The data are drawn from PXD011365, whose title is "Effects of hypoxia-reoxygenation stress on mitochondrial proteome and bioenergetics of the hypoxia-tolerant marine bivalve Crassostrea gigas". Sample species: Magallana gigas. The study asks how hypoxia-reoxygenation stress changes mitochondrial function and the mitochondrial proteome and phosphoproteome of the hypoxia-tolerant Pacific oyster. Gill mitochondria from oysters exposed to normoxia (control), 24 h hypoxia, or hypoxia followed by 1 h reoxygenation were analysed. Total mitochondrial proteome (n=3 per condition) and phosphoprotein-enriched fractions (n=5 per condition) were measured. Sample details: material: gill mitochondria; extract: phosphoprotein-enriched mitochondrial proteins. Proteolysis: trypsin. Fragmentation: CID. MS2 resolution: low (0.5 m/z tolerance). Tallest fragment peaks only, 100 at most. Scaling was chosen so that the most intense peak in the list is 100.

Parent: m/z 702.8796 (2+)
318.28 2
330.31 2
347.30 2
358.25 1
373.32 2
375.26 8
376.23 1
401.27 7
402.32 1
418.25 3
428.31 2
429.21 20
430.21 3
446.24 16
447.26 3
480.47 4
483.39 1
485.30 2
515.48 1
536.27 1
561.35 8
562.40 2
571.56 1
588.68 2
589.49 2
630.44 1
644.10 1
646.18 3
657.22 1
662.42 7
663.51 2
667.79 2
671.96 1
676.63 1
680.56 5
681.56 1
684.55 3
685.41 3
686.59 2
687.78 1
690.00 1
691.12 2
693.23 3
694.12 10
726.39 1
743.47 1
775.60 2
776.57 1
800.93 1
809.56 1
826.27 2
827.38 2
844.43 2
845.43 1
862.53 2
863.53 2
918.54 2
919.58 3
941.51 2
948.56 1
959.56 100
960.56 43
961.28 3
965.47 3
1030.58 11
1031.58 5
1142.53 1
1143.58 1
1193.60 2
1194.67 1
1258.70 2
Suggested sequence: [Carbamidomethyl]-GPYAPSITPFAVK [0.45] or [Carbamidomethyl]-GPYAPSLTPFAVK [0.45]
Mass alone cannot separate the I and L versions.
Neutral mass: 1403.745 Da
Fragment assignments (first sequence): 561.35 = y5, 662.42 = y6, 775.60 = y7, 862.53 = y8, 959.56 = y9, 480.47 = y9²⁺, 1030.58 = y10, 375.26 = b3, 446.24 = b4, 844.43 = b8, 1258.70 = b12, 429.21 = b4-NH3, 347.30 = a3, 418.25 = a4, 694.12 = precursor-H2O²⁺, 376.23 = b3 13C, 430.21 = b4-NH3 13C, 562.40 = y5 13C, 663.51 = y6 13C, 776.57 = y7 13C, 845.43 = b8 13C, 960.56 = y9 13C, 1031.58 = y10 13C